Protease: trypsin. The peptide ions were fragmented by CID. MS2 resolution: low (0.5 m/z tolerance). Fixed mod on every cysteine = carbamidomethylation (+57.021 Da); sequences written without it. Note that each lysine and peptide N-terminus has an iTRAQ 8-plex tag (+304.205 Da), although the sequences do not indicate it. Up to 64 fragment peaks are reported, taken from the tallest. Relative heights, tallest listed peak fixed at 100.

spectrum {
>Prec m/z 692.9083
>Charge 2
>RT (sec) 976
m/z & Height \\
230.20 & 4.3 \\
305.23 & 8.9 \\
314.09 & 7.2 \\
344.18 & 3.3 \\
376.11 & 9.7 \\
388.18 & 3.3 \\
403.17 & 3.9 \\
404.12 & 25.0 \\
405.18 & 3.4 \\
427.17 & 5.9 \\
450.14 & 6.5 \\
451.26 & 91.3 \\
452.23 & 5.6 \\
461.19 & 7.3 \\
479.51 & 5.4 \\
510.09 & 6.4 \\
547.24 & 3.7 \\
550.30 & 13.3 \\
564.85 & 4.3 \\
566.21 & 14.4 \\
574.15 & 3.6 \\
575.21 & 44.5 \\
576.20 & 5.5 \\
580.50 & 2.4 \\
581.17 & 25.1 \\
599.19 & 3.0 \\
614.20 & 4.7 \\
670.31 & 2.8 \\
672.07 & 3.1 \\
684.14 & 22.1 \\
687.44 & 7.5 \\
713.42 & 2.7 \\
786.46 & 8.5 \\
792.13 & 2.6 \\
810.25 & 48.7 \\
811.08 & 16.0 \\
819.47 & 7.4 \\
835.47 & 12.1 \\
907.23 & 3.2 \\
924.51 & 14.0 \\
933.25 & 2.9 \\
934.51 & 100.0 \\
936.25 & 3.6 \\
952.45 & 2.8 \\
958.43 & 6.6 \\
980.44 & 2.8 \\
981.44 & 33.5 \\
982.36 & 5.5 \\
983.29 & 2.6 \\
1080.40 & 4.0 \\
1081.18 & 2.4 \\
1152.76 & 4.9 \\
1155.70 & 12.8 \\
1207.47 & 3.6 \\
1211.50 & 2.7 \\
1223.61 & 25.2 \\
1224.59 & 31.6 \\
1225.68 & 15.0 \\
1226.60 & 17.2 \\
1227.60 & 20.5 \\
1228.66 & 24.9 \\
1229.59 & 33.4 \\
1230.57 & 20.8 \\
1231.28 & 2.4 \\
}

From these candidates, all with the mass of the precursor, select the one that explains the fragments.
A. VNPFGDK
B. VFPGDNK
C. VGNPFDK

Choice C (VGNPFDK). The number of matched b and y ions is 6 for A, 4 for B and 12 for C.

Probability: 0.99
Matched peaks:
y1	451.26
y2	566.21
y3	713.42
y4	810.25
y5	924.51
y6	981.44
b1	404.12
b2	461.19
b3	575.21
b5	819.47
b6	934.51
a1	376.11
a3	547.24
precursor-H2O^2	684.14
b1 M+1	405.18
y1 M+1	452.23
b3 M+1	576.20
y4 M+1	811.08
y6 M+1	982.36